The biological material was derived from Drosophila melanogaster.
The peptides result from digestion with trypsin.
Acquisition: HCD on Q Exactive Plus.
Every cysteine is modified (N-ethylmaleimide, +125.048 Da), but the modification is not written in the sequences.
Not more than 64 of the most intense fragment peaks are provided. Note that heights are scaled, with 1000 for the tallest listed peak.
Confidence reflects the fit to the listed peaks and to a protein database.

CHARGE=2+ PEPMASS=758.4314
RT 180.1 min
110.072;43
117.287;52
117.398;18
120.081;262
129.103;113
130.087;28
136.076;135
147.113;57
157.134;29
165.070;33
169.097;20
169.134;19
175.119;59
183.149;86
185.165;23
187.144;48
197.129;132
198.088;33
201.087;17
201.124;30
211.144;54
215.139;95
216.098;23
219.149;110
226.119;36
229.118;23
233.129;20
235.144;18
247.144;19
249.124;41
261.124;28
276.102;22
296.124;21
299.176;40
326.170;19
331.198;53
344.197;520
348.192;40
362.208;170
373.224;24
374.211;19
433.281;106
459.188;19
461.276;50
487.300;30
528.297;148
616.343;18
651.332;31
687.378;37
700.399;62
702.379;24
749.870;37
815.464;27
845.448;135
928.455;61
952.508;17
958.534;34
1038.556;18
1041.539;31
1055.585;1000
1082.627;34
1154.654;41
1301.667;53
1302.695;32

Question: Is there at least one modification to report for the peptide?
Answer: No, none.

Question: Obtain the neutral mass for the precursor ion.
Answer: 1514.848 Da; that is (m/z − 1.00728) times 2.

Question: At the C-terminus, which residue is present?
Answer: It is arginine (R).

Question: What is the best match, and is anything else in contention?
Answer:
- ITFVPISAAELAQR [99%]

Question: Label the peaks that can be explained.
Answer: [(120.08, "Imm-F"), (175.12, "y1"), (183.15, "int(PI-CO)"), (187.14, "a2"), (197.13, "b2-H2O"), (201.09, "int(AE)"), (201.12, "int(IS)"), (211.14, "int(PI)"), (215.14, "b2"), (219.15, "int(FV-CO)"), (247.14, "int(FV)"), (249.12, "int(TF)"), (344.20, "b3-H2O"), (348.19, "int(TFV)"), (362.21, "b3"), (374.21, "y3"), (433.28, "a4"), (461.28, "b4"), (487.30, "y4"), (528.30, "y10++"), (616.34, "y5"), (687.38, "y6"), (845.45, "y8"), (958.53, "y9"), (1038.56, "y10-NH3"), (1055.59, "y10"), (1154.65, "y11")]

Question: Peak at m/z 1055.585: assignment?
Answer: m/z 1055.585 represents y10, namely the last 10 residues (PISAAELAQR), charge 1+.